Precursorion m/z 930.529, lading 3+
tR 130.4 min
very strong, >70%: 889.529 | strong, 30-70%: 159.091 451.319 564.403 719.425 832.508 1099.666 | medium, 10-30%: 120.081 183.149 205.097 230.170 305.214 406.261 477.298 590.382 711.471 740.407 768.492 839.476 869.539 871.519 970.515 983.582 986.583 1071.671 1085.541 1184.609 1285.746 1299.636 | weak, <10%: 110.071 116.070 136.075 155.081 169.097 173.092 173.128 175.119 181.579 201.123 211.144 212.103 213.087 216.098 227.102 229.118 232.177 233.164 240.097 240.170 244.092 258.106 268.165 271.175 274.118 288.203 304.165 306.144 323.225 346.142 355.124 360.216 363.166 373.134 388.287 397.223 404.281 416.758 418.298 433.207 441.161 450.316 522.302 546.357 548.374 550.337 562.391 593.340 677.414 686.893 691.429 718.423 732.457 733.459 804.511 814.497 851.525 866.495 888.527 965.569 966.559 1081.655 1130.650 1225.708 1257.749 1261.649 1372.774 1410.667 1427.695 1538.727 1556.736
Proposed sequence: [+304.2071]-TAIELGPLWSSSLFNTGFLK[+304.2071] (99%)
Modifications: a TMTpro tag on the N-terminus and a TMTpro tag on K20
Chemical formula: C119[13C]14H207N25[15N]4O35
Theoretical neutral mass: 2788.5660 Da
Backbone bonds with an ion: 17 of 19
Protein match: tRNA (guanine(27)-N(2))-dimethyltransferase (Trmt1l, A2RSY6)
Measured neutral mass: 2788.565 Da
Residues the ladder does not order: S11-L13
Explained peaks: y1 at 451.32, y2 at 564.40, y3 at 711.47, y4 at 768.49, y5 at 869.54, y6 at 983.58, y7 at 1130.65, b1 at 406.26, b2 at 477.30, b3 at 590.38, b4 at 719.43, b5 at 832.51, b6 at 889.53, b7 at 986.58, b8 at 1099.67, b9 at 1285.75, b10 at 1372.77, y5-H2O at 851.53, y6-H2O at 965.57, y6-NH3 at 966.56, b5-H2O at 814.50, b6-H2O at 871.52, b8-H2O at 1081.66, a3 at 562.39, a4 at 691.43, a5 at 804.51, a8 at 1071.67, a9 at 1257.75, internal-GP at 155.08, internal-SL-CO at 173.13, internal-PL-CO at 183.15, internal-SL at 201.12, internal-GF at 205.10, internal-PL at 211.14, internal-NT at 216.10, internal-LGP at 268.17, internal-WS at 274.12, internal-TGF at 306.14, internal-FNT at 363.17, internal-PLW at 397.22, immonium F at 120.08, immonium W at 159.09, cleaved tag at 305.21

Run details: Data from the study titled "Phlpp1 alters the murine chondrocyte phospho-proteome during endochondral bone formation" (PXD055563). The sample material stems from Mus musculus. Experimental condition: material: chondrocytes; extract: total protein (unenriched); fraction: 01. The protease here was trypsin. Which instrument? Orbitrap Fusion Lumos.